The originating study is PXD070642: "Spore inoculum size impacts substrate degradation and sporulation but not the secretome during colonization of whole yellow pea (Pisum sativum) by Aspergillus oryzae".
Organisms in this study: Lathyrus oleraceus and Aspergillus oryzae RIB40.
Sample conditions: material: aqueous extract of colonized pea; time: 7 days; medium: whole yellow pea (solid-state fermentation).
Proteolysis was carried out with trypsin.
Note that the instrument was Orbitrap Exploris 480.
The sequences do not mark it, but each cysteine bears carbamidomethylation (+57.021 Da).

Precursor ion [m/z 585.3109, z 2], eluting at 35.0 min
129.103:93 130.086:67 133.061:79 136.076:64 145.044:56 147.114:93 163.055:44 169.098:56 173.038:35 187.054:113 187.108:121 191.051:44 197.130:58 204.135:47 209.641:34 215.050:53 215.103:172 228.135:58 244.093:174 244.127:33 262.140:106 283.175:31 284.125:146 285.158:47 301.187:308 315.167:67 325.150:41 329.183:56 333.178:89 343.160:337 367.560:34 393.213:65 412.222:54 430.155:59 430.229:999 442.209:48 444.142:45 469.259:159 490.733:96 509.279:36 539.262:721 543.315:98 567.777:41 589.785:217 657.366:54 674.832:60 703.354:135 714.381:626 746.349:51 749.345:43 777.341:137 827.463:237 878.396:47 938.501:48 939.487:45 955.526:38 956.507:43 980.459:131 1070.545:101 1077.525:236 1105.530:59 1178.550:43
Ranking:
1) VDQLGNIPADK (secure, 99%)
Elemental formula: C50H84N14O18
Calculated mass: 1168.6088 Da
Error: -1.3 ppm
Share of listed intensity explained: 55%
Bonds covered: 10 of 10
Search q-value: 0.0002
Taxon: Aspergillus oryzae
Order not fixed by the main ion series: none
Identified fragments:
129.10  y(1)-H2O
130.09  y(1)-NH3
147.11  y(1)
169.10  int(PA)
187.11  a(2)
215.10  b(2)
228.14  int(NI)
244.09  int(DQ)
244.13  y(2)-H2O
262.14  y(2)
284.13  int(PAD)
285.16  int(LGN)
315.17  a(3)
325.15  b(3)-H2O
329.18  y(6)^2
333.18  y(3)
343.16  b(3)
412.22  y(4)-H2O
430.23  y(4)
469.26  y(9)-H2O^2
543.32  y(5)
657.37  y(6)
714.38  y(7)
827.46  y(8)
938.50  y(9)-NH3
955.53  y(9)
1070.55  y(10)